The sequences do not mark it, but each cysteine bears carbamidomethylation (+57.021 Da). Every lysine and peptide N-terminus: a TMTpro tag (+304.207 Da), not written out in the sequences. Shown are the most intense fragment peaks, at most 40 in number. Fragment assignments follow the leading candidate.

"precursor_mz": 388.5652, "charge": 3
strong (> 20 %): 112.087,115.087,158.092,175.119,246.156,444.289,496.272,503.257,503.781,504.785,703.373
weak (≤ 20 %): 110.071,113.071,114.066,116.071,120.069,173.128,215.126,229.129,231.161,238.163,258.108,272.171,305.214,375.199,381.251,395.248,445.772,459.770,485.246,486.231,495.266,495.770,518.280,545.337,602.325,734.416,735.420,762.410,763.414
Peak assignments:
y1 175.119
y2 246.156
y3 375.199
y4 503.257
y5 602.325
y6 703.373
b1^2 231.161
b4^2 395.248
b5^2 459.770
y1-NH3 158.092
y2-NH3 229.129
y4-H2O 485.246
y4-NH3 486.231
b2-NH3 545.337
int(QE) 258.108
imm R-NH3 112.087
tag ion 305.214
Shortlist:
1) RTVQEAR (prob. 0.99)
Elemental formula: C42[13C]7H87N15[15N]2O15
Error: -0.5 ppm
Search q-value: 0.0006

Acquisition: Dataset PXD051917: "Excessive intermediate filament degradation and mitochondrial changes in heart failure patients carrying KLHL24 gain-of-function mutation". The biological material was derived from Homo sapiens. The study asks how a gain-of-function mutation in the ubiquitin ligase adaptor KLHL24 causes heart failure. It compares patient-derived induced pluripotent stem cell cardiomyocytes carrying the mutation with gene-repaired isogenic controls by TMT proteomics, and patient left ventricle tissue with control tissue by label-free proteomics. The protease used was trypsin. The mass spectrometer used was Orbitrap Exploris 480, with HCD as the fragmentation method.